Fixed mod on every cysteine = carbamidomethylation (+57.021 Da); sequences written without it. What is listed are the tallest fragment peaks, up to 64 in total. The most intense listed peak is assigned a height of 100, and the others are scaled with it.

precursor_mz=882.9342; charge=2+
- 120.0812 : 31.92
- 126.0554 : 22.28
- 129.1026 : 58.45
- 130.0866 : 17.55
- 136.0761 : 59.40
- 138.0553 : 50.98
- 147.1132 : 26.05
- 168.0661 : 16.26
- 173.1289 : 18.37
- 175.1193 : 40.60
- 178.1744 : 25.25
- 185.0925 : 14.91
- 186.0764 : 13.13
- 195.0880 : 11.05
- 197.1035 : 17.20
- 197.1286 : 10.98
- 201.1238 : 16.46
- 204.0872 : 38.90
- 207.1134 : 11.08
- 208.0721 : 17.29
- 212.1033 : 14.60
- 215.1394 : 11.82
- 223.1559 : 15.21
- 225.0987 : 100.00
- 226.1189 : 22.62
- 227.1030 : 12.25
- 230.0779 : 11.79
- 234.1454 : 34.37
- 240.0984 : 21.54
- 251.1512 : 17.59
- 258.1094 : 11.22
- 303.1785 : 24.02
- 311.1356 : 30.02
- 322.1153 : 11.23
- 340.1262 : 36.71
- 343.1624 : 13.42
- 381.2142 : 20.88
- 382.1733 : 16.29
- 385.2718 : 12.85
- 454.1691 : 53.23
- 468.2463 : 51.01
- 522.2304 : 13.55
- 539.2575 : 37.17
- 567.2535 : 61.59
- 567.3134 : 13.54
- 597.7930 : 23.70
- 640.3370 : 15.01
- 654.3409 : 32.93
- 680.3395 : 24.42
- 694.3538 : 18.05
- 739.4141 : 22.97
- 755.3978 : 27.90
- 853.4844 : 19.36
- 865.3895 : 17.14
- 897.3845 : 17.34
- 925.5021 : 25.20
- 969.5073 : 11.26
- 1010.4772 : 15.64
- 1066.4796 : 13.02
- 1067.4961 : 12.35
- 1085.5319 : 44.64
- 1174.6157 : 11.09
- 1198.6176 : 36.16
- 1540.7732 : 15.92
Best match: SHDNIICGITSVSFSK [almost certain, 99%]
Chemical formula: C75H121N21O26S; Calculated monoisotopic mass: 1763.8512 Da; Precursor mass error: +1.5 ppm; Matched intensity: 54%; Backbone bonds with an ion: 14 of 15; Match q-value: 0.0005; Observed mass: 1763.854 Da; Specificity: one end was not made by the enzyme
Peak labels:
immonium F	120.0812
y1-H2O	129.1026
y1-NH3	130.0866
y1	147.1132
a2	197.1035
IT-H2O internal	197.1286
IT internal	215.1394
b2	225.0987
DN internal	230.0779
y2	234.1454
b3-H2O	322.1153
b3	340.1262
DNI internal	343.1624
y3	381.2142
b4	454.1691
y4	468.2463
a5	539.2575
b5	567.2535
y5	567.3134
y6	654.3409
b6	680.3395
y7	755.3978
b8	897.3845
y9	925.5021
b9	1010.4772
y10	1085.5319
y11	1198.6176
y14	1540.7732

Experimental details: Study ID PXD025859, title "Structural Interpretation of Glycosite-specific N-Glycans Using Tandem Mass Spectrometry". Proteins reduced (DTT), alkylated (iodoacetamide), trypsin digested twice, desalted on C18/HLB; intact glycopeptides enriched by Oasis MAX and/or ZIC-HILIC in different orders; some treated with exoglycosidases; LC-MS/MS on Orbitrap Fusion Lumos with stepped collision energy. The sample: organism: Mus musculus; material: brain; treatment: hexosaminidase. Peptides were generated by digestion with trypsin. MS2 spectra: HCD, acquired on Orbitrap Fusion Lumos.